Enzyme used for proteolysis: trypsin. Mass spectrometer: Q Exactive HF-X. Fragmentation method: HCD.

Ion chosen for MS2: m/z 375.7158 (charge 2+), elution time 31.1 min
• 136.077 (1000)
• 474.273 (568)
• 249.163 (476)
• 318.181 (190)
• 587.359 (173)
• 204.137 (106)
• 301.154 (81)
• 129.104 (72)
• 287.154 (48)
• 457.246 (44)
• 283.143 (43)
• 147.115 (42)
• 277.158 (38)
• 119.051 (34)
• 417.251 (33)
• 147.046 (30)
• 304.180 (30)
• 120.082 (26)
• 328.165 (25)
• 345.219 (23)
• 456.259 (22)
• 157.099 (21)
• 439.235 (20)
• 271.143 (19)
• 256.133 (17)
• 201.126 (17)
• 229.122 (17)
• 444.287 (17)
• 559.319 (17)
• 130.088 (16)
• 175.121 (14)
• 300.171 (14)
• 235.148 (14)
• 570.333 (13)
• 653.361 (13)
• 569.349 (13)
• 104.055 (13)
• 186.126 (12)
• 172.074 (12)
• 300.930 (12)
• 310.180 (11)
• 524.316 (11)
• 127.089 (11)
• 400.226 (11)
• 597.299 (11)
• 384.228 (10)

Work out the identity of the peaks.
{"129.104": "y1-H2O", "130.088": "y1-NH3", "136.077": "imm. Y", "147.115": "y1", "157.099": "int(GV)", "172.074": "int(NG)", "186.126": "y2-H2O", "204.137": "y2", "249.163": "a2", "271.143": "int(GVN)", "277.158": "b2", "300.171": "y3-H2O", "301.154": "y3-NH3", "318.181": "y3", "328.165": "int(GVNG)", "384.228": "int(LGVN)", "400.226": "y4-NH3", "417.251": "y4", "457.246": "y5-NH3", "474.273": "y5", "570.333": "y6-NH3", "587.359": "y6"}

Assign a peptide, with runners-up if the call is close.
YLGVNGK
Est. probability: 99%

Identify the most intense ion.
The peak at m/z 136.077 is imm. Y: the immonium ion of tyrosine.